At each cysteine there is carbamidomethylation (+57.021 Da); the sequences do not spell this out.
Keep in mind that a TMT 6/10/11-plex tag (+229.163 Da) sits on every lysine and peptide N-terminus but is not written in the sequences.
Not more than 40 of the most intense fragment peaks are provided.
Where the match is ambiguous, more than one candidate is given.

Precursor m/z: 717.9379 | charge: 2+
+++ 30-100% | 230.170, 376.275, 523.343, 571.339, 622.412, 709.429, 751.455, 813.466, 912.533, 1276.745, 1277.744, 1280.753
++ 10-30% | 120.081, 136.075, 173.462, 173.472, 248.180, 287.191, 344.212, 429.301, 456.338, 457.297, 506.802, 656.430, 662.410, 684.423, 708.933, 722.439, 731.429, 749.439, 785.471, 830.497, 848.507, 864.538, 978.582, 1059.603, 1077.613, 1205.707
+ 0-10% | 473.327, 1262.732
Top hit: GGLNLEVFK, very high
Modifications: only the fixed ones | Chemical formula: C61[13C]8H113N13[15N]2O17 | Precursor error: -2.5 ppm | Matched intensity: 60% | Bonds covered: 8 of 8 | Source protein: Mitochondrial cytochrome c oxidase assembly factor (CTHT_0027100, G0S6W4) | Protein's organism: Chaetomium thermophilum | Observed mass: 1433.861 Da | Order not fixed by the main ion series: none
Peak identities:
376.275 → y1
523.343 → y2
622.412 → y3
751.455 → y4
864.538 → y5
978.582 → y6
287.191 → b1
344.212 → b2
457.297 → b3
571.339 → b4
684.423 → b5
813.466 → b6
912.533 → b7
1059.603 → b8
429.301 → a3
656.430 → a5
785.471 → a6
708.933 → precursor-H2O++
709.429 → precursor-NH3++
120.081 → imm F
230.170 → whole tag

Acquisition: Sample source (organism): Thermochaetoides thermophila. Proteins were digested with trypsin. Instrument: Q Exactive Plus (fragmentation by HCD).